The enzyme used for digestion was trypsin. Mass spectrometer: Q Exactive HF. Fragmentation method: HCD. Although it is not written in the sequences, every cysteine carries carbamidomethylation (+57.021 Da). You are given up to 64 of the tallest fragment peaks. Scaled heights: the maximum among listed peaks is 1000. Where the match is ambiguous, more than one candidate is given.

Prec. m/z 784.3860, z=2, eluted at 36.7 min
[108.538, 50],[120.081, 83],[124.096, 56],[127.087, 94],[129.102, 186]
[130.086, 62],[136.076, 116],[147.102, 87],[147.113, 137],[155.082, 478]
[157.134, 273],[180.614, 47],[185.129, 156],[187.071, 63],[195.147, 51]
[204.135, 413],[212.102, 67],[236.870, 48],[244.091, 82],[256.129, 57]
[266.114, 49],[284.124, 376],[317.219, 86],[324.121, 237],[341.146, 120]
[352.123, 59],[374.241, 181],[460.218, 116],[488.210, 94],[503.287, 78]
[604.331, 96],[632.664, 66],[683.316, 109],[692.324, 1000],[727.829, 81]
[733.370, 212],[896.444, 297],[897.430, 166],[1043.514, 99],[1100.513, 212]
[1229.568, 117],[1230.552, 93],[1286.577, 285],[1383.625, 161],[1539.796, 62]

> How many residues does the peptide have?
15 residues.

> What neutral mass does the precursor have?
1566.757 Da = 2 × (m/z − 1.00728).

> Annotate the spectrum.
y1 = 147.113; y2 = 204.135; y3 = 317.219; y4 = 374.241; y5 = 503.287; y6 = 604.331; y7 = 733.370; y8 = 896.444; y9 = 1043.514; y10 = 1100.513; y11 = 1229.568; y12 = 1286.577; y13++ = 692.324; b2 = 185.129; y1-H2O = 129.102; y1-NH3 = 130.086; y13-H2O++ = 683.316; a2 = 157.134; internal-PG-CO = 127.087; internal-PG = 155.082; internal-GE = 187.071; internal-GEG = 244.091; internal-PGE-H2O = 266.114; internal-PGE = 284.124; internal-PGEG = 341.146; imm F = 120.081; imm Y = 136.076

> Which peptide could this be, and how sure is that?
LAPGEGFYETEGLGK (0.99)

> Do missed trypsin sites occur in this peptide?
No missed sites.